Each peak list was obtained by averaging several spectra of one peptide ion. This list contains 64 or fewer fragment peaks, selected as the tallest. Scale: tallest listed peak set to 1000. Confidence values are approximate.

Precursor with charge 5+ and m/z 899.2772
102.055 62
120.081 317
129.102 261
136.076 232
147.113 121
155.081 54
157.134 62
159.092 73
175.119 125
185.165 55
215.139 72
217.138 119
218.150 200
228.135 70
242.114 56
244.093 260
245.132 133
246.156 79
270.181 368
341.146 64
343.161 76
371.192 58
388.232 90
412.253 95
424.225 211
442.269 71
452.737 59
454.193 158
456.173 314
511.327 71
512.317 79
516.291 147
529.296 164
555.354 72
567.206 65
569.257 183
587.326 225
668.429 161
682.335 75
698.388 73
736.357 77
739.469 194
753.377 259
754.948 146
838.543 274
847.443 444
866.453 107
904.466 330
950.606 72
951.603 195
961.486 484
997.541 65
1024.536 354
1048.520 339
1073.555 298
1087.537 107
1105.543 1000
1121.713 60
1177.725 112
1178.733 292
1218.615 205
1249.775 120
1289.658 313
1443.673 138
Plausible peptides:
#1 KLEALLAVADETASLIITGNGDVVQPENDLIAIGSGGPYAQAAAR [0.90]
Formula: C196H323N53O67
Explained intensity: 58%
Bonds covered: 17 of 44
Protein match: ATP-dependent protease subunit HslV (hslV, P0A7B8)
Protein positions: 91-135
Order not shown by the fragments: K1-A4, A9-I31, P38-Y39
Peak identities: 175.119 y1+, 246.156 y2+, 388.232 y4+, 516.291 y5+, 587.326 y6+, 847.443 y8+, 424.225 y8++, 904.466 y9+, 452.737 y9++, 961.486 y10+, 1048.520 y11+, 1105.543 y12+, 1218.615 y13+, 1289.658 y14+, 442.269 b4+, 555.354 b5+, 668.429 b6+, 739.469 b7+, 838.543 b8+, 1087.537 y12-H2O+, 155.081 internal GP, 215.139 internal IT, 228.135 internal VQ, 244.093 internal EN, 341.146 internal PEN, 343.161 internal NDL, 371.192 internal GDVV, 456.173 internal PEND, 569.257 internal PENDL, 682.335 internal PENDLI, 102.055 immonium E, 136.076 immonium Y

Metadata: Material from Escherichia coli was analysed. Fragment ions were generated by HCD.